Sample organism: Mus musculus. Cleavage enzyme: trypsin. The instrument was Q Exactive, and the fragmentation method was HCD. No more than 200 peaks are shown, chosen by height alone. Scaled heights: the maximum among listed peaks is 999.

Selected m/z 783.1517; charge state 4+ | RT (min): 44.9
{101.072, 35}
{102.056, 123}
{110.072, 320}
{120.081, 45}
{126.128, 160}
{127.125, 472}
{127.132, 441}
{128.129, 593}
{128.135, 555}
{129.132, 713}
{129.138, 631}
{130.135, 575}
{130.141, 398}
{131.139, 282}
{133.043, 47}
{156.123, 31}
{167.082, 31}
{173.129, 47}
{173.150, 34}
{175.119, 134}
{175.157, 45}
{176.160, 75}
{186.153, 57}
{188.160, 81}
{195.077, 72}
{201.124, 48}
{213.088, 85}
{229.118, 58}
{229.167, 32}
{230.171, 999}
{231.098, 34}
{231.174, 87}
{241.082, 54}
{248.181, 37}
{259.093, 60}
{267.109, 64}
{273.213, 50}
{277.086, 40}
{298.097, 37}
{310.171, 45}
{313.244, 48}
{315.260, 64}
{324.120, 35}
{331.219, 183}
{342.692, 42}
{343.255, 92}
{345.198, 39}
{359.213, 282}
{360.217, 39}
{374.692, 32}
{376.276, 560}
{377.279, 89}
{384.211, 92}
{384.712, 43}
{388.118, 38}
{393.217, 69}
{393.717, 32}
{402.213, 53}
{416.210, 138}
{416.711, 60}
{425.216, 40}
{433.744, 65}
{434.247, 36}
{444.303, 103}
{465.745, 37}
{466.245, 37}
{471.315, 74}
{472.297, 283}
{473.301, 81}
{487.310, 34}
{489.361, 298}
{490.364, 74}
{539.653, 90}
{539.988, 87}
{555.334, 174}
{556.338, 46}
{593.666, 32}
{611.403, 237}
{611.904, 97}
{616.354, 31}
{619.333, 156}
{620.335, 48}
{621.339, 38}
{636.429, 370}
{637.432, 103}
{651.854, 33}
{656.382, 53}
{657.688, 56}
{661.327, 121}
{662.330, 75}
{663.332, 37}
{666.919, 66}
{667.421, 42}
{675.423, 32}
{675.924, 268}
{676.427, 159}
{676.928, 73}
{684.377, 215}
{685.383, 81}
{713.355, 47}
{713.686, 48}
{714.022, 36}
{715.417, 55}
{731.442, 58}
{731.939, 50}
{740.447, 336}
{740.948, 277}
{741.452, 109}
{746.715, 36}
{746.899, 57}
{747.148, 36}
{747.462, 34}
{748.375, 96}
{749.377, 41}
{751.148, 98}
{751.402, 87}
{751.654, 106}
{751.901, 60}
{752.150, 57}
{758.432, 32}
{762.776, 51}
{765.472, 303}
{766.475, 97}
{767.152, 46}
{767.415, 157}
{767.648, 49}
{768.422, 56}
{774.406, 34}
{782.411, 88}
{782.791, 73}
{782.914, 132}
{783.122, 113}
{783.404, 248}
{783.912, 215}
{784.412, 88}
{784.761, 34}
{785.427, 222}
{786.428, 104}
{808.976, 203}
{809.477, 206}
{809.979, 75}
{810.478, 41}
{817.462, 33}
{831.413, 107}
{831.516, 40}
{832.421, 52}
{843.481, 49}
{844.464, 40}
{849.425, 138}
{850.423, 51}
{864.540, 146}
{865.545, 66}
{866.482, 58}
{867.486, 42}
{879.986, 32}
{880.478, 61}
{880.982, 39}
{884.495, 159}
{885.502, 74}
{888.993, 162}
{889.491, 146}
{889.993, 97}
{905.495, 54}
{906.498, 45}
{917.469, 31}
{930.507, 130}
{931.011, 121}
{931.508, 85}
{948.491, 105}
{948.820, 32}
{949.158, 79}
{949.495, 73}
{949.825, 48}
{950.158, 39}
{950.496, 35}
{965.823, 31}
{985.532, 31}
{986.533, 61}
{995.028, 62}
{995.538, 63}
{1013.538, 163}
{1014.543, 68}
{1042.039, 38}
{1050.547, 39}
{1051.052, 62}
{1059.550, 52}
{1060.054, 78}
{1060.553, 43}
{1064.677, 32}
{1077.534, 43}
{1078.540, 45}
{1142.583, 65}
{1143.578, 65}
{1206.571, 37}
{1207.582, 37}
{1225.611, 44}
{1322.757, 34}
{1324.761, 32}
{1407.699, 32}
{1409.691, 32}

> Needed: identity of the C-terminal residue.
Lysine, written K.

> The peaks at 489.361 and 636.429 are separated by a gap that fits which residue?
The step is 147.068; phenylalanine (F) has residue mass 147.068 and matches it.

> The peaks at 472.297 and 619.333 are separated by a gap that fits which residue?
gap=147.036; residue=methionine (M) with oxidation; residue mass=147.035

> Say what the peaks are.
376.276 y(1), 489.361 y(2), 636.429 y(3), 765.472 y(4), 864.540 y(5), 611.403 y(6)++, 675.924 y(7)++, 740.447 y(8)++, 808.976 y(9)++, 539.653 y(9)+++, 888.993 y(10)++, 359.213 b(1), 472.297 b(2), 619.333 b(3), 748.375 b(4), 849.425 b(5), 948.491 b(6), 1077.534 b(7), 1206.571 b(8), 747.462 y(4)-H2O, 666.919 y(7)-H2O++, 731.442 y(8)-H2O++, 879.986 y(10)-H2O++, 880.478 y(10)-NH3++, 555.334 b(3)-CH4SO, 684.377 b(4)-CH4SO, 785.427 b(5)-CH4SO, 831.413 b(5)-H2O, 884.495 b(6)-CH4SO, 1013.538 b(7)-CH4SO, 1142.583 b(8)-CH4SO, 331.219 a(1), 444.303 a(2), 767.152 precursor-CH4SO++++, 173.129 int. TV-CO, 201.124 int. TV, 213.088 int. ET-H2O, 229.118 int. VE, 231.098 int. ET, 241.082 int. EE-H2O, 259.093 int. EE, 267.109 int. HE, 277.086 int. M[Oxidation]E, 298.097 int. C[Carbamidomethyl]H, 487.310 int. EK[TMT6plex], 616.354 int. EEK[TMT6plex], 715.417 int. EEK[TMT6plex]V, 102.056 imm. E, 110.072 imm. H, 120.081 imm. F, 133.043 imm. C(cam), 230.171 whole tag, 126.128 reporter ion, 127.125 reporter ion, 127.132 reporter ion, 128.129 reporter ion, 128.135 reporter ion, 129.132 reporter ion, 129.138 reporter ion, 130.135 reporter ion, 130.141 reporter ion, 131.139 reporter ion, 231.174 whole tag isotope, 360.217 b(1) isotope, 377.279 y(1) isotope, 473.301 b(2) isotope, 490.364 y(2) isotope, 539.988 y(9)+++ isotope, 556.338 b(3)-CH4SO isotope, 611.904 y(6)++ isotope, 620.335 b(3) isotope, 621.339 b(3) 2nd isotope, 637.432 y(3) isotope, 667.421 y(7)-H2O++ isotope, 676.427 y(7)++ isotope, 676.928 y(7)++ 2nd isotope, 685.383 b(4)-CH4SO isotope, 731.939 y(8)-H2O++ isotope, 740.948 y(8)++ isotope, 741.452 y(8)++ 2nd isotope, 749.377 b(4) isotope, 766.475 y(4) isotope, 786.428 b(5)-CH4SO isotope, 809.477 y(9)++ isotope, 809.979 y(9)++ 2nd isotope, 810.478 y(9)++ 3rd isotope, 832.421 b(5)-H2O isotope, 850.423 b(5) isotope, 865.545 y(5) isotope, 880.982 y(10)-NH3++ isotope, 885.502 b(6)-CH4SO isotope, 889.491 y(10)++ isotope, 889.993 y(10)++ 2nd isotope, 949.495 b(6) isotope, 950.496 b(6) 2nd isotope, 1014.543 b(7)-CH4SO isotope, 1078.540 b(7) isotope, 1143.578 b(8)-CH4SO isotope, 1207.582 b(8) isotope

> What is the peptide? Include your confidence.
[TMT6plex]-ELM[Oxidation]ETVEEM[Oxidation]C[Carbamidomethyl]HEEK[TMT6plex]VEFLK[TMT6plex], 0.99